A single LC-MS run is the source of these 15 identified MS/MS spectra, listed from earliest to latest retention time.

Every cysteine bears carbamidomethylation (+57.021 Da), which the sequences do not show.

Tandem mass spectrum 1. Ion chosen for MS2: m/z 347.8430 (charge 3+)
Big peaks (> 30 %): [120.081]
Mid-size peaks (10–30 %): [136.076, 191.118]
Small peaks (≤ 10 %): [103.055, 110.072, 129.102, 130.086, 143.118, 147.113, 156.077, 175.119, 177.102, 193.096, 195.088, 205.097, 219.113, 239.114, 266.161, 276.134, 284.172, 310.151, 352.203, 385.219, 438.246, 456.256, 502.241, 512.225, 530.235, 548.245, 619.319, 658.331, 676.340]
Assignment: FAFGYATHK
Chance of being right: 99%
Mass error: -0.8 ppm; Matched intensity: 89%; Neutral mass: 1040.507 Da; Stretches of unproven order: F1-A2
Ions assigned: H immonium at 110.072, F immonium at 120.081, y1-H2O at 129.102, y1-NH3 at 130.086, Y immonium at 136.076, y1 at 147.113, int(FG-CO) at 177.102, a2 at 191.118, int(FG) at 205.097, b2 at 219.113, int(TH) at 239.114, y2-H2O at 266.161, int(AFG) at 276.134, y2 at 284.172, int(ATH) at 310.151, y3 at 385.219, y4-H2O at 438.246, y4 at 456.256, y5 at 619.319, y6-H2O at 658.331, y6 at 676.340

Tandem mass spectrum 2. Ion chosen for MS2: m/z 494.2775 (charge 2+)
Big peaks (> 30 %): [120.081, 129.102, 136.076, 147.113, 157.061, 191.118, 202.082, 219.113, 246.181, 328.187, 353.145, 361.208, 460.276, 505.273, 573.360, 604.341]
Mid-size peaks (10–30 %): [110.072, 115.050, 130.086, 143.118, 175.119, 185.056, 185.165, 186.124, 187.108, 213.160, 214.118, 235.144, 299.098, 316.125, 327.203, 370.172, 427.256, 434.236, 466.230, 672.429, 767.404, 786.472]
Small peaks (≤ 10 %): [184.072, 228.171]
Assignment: SNNVLVDVK
Chance of being right: 99%
Mass error: +0.8 ppm; Matched intensity: 49%; Neutral mass: 986.540 Da; Stretches of unproven order: S1-N2
Ions assigned: y1-H2O at 129.102, y1-NH3 at 130.086, y1 at 147.113, b2-H2O at 184.072, b2-NH3 at 185.056, b2 at 202.082, y2-H2O at 228.171, y2 at 246.181, b3-NH3 at 299.098, b3 at 316.125, int(NVL) at 327.203, int(LVD) at 328.187, y3 at 361.208, int(VLVD) at 427.256, y4 at 460.276, y5 at 573.360, y6 at 672.429, y7 at 786.472

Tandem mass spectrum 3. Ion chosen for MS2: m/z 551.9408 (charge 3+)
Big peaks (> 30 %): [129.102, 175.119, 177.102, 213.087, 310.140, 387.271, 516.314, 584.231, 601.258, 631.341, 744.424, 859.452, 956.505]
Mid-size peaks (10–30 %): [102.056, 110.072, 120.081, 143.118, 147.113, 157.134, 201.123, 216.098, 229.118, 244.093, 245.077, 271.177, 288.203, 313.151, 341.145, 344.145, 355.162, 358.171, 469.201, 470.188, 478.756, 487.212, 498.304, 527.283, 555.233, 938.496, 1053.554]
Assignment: NEKDNPPDLDEVIR
Chance of being right: 99%
Mass error: -0.0 ppm; Matched intensity: 82%; Neutral mass: 1652.801 Da; Stretches of unproven order: N1-E2, K3-D4
Ions assigned: E immonium at 102.056, y1 at 175.119, int(DL-CO) at 201.123, int(PD) at 213.087, a2 at 216.098, int(DL) at 229.118, b2 at 244.093, int(DE) at 245.077, y2-NH3 at 271.177, y2 at 288.203, int(PPD) at 310.140, b6-NH3 2+ at 341.145, int(DLD) at 344.145, b3-NH3 at 355.162, int(KDN) at 358.171, y3 at 387.271, b4-H2O at 469.201, b4-NH3 at 470.188, y8 2+ at 478.756, b4 at 487.212, y4-H2O at 498.304, y4 at 516.314, y9 2+ at 527.283, b5-NH3 at 584.231, b5 at 601.258, y5 at 631.341, y6 at 744.424, y7 at 859.452, y8-H2O at 938.496, y8 at 956.505, y9 at 1053.554

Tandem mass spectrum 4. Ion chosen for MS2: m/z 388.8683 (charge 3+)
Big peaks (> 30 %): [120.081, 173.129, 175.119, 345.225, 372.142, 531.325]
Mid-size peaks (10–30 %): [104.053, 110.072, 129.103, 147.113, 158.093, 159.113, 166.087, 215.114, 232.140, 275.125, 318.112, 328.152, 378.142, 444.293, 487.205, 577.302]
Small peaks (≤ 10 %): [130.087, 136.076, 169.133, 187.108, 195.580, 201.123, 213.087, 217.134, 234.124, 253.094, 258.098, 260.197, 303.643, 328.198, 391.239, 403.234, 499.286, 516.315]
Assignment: HHDPFSVLGR
Chance of being right: 99%
Mass error: -0.4 ppm; Matched intensity: 60%; Neutral mass: 1163.583 Da; Stretches of unproven order: none
Ions assigned: H immonium at 110.072, F immonium at 120.081, y1-NH3 at 158.093, int(SV-CO) at 159.113, y1 at 175.119, int(SV) at 187.108, b3 2+ at 195.580, int(DP) at 213.087, y2-NH3 at 215.114, y2 at 232.140, int(HD) at 253.094, b2 at 275.125, y3-NH3 at 328.198, y3 at 345.225, b3-H2O at 372.142, y4 at 444.293, b4 at 487.205, y5 at 531.325

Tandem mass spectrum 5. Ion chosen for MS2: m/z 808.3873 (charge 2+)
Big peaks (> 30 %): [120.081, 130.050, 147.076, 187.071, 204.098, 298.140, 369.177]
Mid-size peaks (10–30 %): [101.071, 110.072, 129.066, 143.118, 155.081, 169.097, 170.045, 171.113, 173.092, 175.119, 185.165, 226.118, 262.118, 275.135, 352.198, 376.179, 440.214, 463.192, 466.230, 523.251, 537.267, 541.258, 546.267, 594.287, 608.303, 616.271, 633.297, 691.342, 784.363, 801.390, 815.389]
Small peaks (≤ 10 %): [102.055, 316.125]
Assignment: AVFNNSPAPAEAATAGQ
Chance of being right: 99%
Mass error: -2.3 ppm; Matched intensity: 82%; Neutral mass: 1614.760 Da; Stretches of unproven order: A1-V2, F3-N5, P7-A8, P9-A13
Ions assigned: Q immonium at 101.071, E immonium at 102.055, F immonium at 120.081, y1-H2O at 129.066, y1-NH3 at 130.050, a2 at 143.118, y1 at 147.076, int(AT-H2O) at 155.081, int(PA) at 169.097, b2 at 171.113, int(AT) at 173.092, y2-NH3 at 187.071, y2 at 204.098, int(FN) at 262.118, y3 at 275.135, int(PAE) at 298.140, int(NNS) at 316.125, int(APAE) at 369.177, y4 at 376.179, int(PAEAA) at 440.214, int(FNNS) at 463.192, int(PAPAE) at 466.230, int(PAPAEA) at 537.267, int(PAEAAT) at 541.258, b5 at 546.267, b6-NH3 at 616.271, b6 at 633.297, b8-NH3 at 784.363, b8 at 801.390, y9 at 815.389

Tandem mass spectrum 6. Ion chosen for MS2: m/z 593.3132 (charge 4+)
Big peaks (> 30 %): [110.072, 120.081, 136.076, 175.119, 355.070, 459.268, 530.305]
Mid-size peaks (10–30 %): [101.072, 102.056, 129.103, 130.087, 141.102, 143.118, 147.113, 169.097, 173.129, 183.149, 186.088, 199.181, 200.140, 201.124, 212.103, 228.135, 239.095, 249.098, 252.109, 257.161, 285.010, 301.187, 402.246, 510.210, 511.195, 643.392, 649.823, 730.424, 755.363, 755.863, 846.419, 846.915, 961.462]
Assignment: QHFDPQLVVHNPDISLAGGAVR
Chance of being right: 90%
Mass error: -0.1 ppm; Matched intensity: 63%; Neutral mass: 2369.224 Da; Stretches of unproven order: Q1-I14, G19-V21
Ions assigned: a1 at 101.072, H immonium at 110.072, F immonium at 120.081, int(IS-CO) at 173.129, y1 at 175.119, int(AGG) at 186.088, int(IS) at 201.124, int(NP) at 212.103, int(GAV) at 228.135, b2-NH3 at 249.098, int(HN) at 252.109, y2-NH3 at 257.161, y4 at 402.246, y5 at 459.268, b4-H2O at 510.210, b4-NH3 at 511.195, y6 at 530.305, y7 at 643.392, b11-NH3 2+ at 649.823, y8 at 730.424, b13-H2O 2+ at 755.363, b13-NH3 2+ at 755.863

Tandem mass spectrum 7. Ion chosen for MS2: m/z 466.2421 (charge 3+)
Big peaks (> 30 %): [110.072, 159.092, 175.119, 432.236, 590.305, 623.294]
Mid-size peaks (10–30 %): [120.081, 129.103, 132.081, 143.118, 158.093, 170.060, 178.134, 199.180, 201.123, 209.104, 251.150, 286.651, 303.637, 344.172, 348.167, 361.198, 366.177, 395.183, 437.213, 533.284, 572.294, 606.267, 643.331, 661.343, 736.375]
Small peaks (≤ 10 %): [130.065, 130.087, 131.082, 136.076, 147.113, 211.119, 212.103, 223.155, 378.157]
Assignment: WAHIDIAGTAWR
Chance of being right: 99%
Mass error: -0.2 ppm; Matched intensity: 71%; Neutral mass: 1395.704 Da; Stretches of unproven order: W1-H3, I4-D5
Ions assigned: H immonium at 110.072, y1-NH3 at 158.093, W immonium at 159.092, y1 at 175.119, int(AH) at 209.104, int(HI-CO) at 223.155, int(HI) at 251.150, y5-H2O 2+ at 286.651, y2-NH3 at 344.172, y2 at 361.198, int(HID) at 366.177, b3 at 395.183, y3 at 432.236, int(AHID) at 437.213, y4 at 533.284, y5-H2O at 572.294, y5 at 590.305, b5 at 623.294, y6-H2O at 643.331, y6 at 661.343, b6 at 736.375

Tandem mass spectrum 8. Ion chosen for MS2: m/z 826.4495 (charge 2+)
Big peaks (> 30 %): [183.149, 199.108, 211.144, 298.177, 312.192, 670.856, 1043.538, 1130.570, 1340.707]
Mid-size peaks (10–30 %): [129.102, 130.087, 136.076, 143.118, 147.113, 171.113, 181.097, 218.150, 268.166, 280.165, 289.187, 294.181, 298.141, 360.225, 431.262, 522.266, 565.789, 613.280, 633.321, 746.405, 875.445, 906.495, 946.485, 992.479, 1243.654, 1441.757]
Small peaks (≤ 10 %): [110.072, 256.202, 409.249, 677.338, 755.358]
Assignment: IPTPLSPAELSDAAAAK
Chance of being right: 99%
Mass error: +1.0 ppm; Matched intensity: 89%; Neutral mass: 1650.884 Da; Stretches of unproven order: I1-P2, S11-D12
Ions assigned: y1-H2O at 129.102, y1-NH3 at 130.087, y1 at 147.113, int(PT-CO) at 171.113, int(PT-H2O) at 181.097, a2 at 183.149, int(PT) at 199.108, b2 at 211.144, y2 at 218.150, int(PLS-H2O) at 280.165, y3 at 289.187, b3-H2O at 294.181, int(PAE) at 298.141, int(PLS) at 298.177, b3 at 312.192, y4 at 360.225, b4 at 409.249, y5 at 431.262, y12 2+ at 565.789, int(PAELSD) at 613.280, y7 at 633.321, y14 2+ at 670.856, y8 at 746.405, y9 at 875.445, b9 at 906.495, y10 at 946.485, y11 at 1043.538, y12 at 1130.570, y13 at 1243.654, y14 at 1340.707, y15 at 1441.757

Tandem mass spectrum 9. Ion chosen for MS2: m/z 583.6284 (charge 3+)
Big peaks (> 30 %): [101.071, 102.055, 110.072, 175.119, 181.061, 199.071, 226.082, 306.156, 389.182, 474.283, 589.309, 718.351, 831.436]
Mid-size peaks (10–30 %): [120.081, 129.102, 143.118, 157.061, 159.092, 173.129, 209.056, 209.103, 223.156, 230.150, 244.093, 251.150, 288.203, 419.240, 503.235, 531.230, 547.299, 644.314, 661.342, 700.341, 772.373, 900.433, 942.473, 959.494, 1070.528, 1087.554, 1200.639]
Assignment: ENPAHLQQLEDWLR
Chance of being right: 99%
Mass error: -0.5 ppm; Matched intensity: 77%; Neutral mass: 1747.863 Da; Stretches of unproven order: E1-N2, P3-H5
Ions assigned: Q immonium at 101.071, a1 at 102.055, H immonium at 110.072, W immonium at 159.092, y1 at 175.119, int(AH) at 209.103, int(HL-CO) at 223.156, b2-H2O at 226.082, b2 at 244.093, int(HL) at 251.150, y2 at 288.203, int(PAH) at 306.156, int(PAHL) at 419.240, y3 at 474.283, b5-H2O at 531.230, int(PAHLQ) at 547.299, y4 at 589.309, b6-H2O at 644.314, y5-H2O at 700.341, y5 at 718.351, b7-H2O at 772.373, y6 at 831.436, b8-H2O at 900.433, y7-NH3 at 942.473, y7 at 959.494, y8-NH3 at 1070.528, y8 at 1087.554, y9 at 1200.639

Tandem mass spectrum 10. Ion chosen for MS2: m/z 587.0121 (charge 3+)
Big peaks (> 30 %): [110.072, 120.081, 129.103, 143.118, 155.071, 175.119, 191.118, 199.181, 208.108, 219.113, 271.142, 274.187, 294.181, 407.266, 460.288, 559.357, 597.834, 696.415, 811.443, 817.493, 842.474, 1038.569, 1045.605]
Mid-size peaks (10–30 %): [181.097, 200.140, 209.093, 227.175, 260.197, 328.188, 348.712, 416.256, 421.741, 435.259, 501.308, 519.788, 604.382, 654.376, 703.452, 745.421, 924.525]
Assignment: QPILLGVNIDHVATLR
Chance of being right: 99%
Mass error: -0.4 ppm; Matched intensity: 63%; Neutral mass: 1758.014 Da; Stretches of unproven order: Q1-L4, G6-V7, A13-L15
Ions assigned: H immonium at 110.072, y1 at 175.119, int(IL-CO) at 199.181, b2-H2O at 208.108, b2-NH3 at 209.093, int(IL) at 227.175, int(GVN) at 271.142, y6 2+ at 348.712, b4-NH3 at 435.259, y4 at 460.288, y9 2+ at 519.788, y5 at 559.357, y11 2+ at 597.834, b6-H2O at 604.382, y12 2+ at 654.376, y6 at 696.415, b7-H2O at 703.452, y7 at 811.443, b8-H2O at 817.493, y8 at 924.525, y9 at 1038.569, b10-H2O at 1045.605

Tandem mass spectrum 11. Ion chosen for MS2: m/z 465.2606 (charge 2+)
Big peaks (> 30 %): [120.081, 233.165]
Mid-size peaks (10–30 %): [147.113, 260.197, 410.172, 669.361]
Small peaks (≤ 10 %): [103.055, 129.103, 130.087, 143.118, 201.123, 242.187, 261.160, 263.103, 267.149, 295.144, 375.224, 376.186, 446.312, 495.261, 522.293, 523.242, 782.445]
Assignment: FLFFDLK
Chance of being right: 99%
Mass error: +0.9 ppm; Matched intensity: 96%; Neutral mass: 928.507 Da; Stretches of unproven order: none
Ions assigned: F immonium at 120.081, y1-H2O at 129.103, y1-NH3 at 130.087, y1 at 147.113, a2 at 233.165, y2-H2O at 242.187, y2 at 260.197, b2 at 261.160, int(FD) at 263.103, int(FF-CO) at 267.149, int(FF) at 295.144, y3 at 375.224, int(FDL) at 376.186, int(FFD) at 410.172, y4 at 522.293, y5 at 669.361, y6 at 782.445

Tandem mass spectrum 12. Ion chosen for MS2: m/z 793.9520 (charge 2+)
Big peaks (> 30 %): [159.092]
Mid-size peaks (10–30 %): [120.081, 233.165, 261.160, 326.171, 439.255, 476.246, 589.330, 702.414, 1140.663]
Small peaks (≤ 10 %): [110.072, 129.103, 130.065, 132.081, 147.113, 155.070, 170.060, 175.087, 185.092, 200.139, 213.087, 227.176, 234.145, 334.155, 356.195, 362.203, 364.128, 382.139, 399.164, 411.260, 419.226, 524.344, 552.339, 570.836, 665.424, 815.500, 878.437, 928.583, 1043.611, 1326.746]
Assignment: LFWPDLIILGGGASK
Chance of being right: 90%
Competing matches: LFWPDLILLGGGASK (prob. 5%)
I/L variants: identical fragment masses.
Mass error: +1.7 ppm; Matched intensity: 88%; Neutral mass: 1585.889 Da; Stretches of unproven order: L1-F2, G12-A13
Ions assigned for the first candidate: F immonium at 120.081, y1-H2O at 129.103, y1 at 147.113, W immonium at 159.092, int(PD-CO) at 185.092, int(PD) at 213.087, int(LI) at 227.176, a2 at 233.165, y2 at 234.145, b2 at 261.160, int(PDL) at 326.171, int(FW) at 334.155, y4 at 362.203, int(WPD) at 399.164, y5 at 419.226, int(PDLI) at 439.255, y6 at 476.246, int(PDLII) at 552.339, y12 2+ at 570.836, y7 at 589.330, int(PDLIIL) at 665.424, y8 at 702.414, y9 at 815.500, y10 at 928.583, y11 at 1043.611, y12 at 1140.663, y13 at 1326.746

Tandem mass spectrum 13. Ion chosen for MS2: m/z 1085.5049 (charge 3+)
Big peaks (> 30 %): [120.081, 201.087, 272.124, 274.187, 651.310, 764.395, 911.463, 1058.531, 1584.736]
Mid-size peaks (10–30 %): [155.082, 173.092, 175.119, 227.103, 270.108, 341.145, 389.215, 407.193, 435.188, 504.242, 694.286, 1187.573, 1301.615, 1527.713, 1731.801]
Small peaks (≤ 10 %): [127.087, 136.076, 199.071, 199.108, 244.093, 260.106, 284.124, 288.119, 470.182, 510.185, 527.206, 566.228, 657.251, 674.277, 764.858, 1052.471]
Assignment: AEAYMQSTGIADTALFGPENEFFIFDDVR
Chance of being right: 99%
Mass error: +0.5 ppm; Matched intensity: 93%; Neutral mass: 3253.493 Da; Stretches of unproven order: A1-E2, S7-I10, A11-L15, P18-E19
Ions assigned: F immonium at 120.081, int(GP-CO) at 127.087, Y immonium at 136.076, int(GP) at 155.082, a2 at 173.092, y1 at 175.119, int(PE-CO) at 199.108, b2 at 201.087, int(PE) at 227.103, int(EN) at 244.093, int(MQ) at 260.106, int(ADT-H2O) at 270.108, b3 at 272.124, y2 at 274.187, int(GPE) at 284.124, int(ADT) at 288.119, int(PEN) at 341.145, y3 at 389.215, a4 at 407.193, b4 at 435.188, y4 at 504.242, b5 at 566.228, y5 at 651.310, b6 at 694.286, y6 at 764.395, y7 at 911.463, b10 at 1052.471, y8 at 1058.531, y9 at 1187.573, y10 at 1301.615, y12 at 1527.713, y13 at 1584.736, y14 at 1731.801

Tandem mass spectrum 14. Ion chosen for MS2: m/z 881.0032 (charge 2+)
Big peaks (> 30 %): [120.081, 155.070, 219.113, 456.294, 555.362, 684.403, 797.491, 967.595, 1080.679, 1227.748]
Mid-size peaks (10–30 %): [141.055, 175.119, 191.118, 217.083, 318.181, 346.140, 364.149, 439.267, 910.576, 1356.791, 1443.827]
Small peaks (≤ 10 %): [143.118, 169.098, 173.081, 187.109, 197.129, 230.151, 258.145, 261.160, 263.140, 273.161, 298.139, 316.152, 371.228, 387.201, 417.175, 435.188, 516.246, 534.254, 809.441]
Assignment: FAVSEFLGLLEVPALR
Chance of being right: 99%
Mass error: +2.6 ppm; Matched intensity: 85%; Neutral mass: 1759.992 Da; Stretches of unproven order: F1-A2, P13-L15
Ions assigned: F immonium at 120.081, int(PA) at 169.098, y1 at 175.119, int(VS) at 187.109, a2 at 191.118, int(VP) at 197.129, int(SE) at 217.083, b2 at 219.113, int(AVS) at 258.145, int(FL) at 261.160, int(VSE-H2O) at 298.139, int(VSE) at 316.152, b3 at 318.181, int(SEF-H2O) at 346.140, int(SEF) at 364.149, b4-H2O at 387.201, y4-NH3 at 439.267, y4 at 456.294, b5-H2O at 516.246, b5 at 534.254, y5 at 555.362, y6 at 684.403, y7 at 797.491, y8 at 910.576, y9 at 967.595, y10 at 1080.679, y11 at 1227.748, y12 at 1356.791, y13 at 1443.827

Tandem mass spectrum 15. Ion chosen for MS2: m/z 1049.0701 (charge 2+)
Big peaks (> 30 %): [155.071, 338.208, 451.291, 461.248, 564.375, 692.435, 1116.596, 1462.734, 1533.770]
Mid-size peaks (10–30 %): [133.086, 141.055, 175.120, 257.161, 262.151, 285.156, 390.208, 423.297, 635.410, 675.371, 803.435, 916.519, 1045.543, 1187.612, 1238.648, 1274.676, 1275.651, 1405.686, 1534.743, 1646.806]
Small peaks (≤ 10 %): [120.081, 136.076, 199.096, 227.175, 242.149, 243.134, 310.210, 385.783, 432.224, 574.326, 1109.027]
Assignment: (-17.03)-QLLLLAGMSAAEIQTLAQSR
Chance of being right: 99%
Mass error: -2.1 ppm; Matched intensity: 73%; Neutral mass: 2096.126 Da; Stretches of unproven order: Q1-L3, S9-A10
Ions assigned: y1 at 175.120, int(LL) at 227.175, int(IQ) at 242.149, int(EI) at 243.134, y2 at 262.151, a3 at 310.210, b3 at 338.208, y3 at 390.208, a4 at 423.297, b4 at 451.291, y4 at 461.248, b5 at 564.375, y5 at 574.326, b6 at 635.410, y6 at 675.371, b7 at 692.435, y7 at 803.435, y8 at 916.519, y9 at 1045.543, y10 at 1116.596, y12 at 1274.676, y13 at 1405.686, y14 at 1462.734, y15 at 1533.770

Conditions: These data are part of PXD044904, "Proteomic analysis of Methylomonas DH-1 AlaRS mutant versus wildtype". This one is from Methylomonas sp. Experimental condition: strain: DH-1; material: cells; medium: nitrate mineral salts medium with 20% methane. The sample was digested using trypsin. The instrument in this experiment was Q Exactive Plus; ions were fragmented by HCD.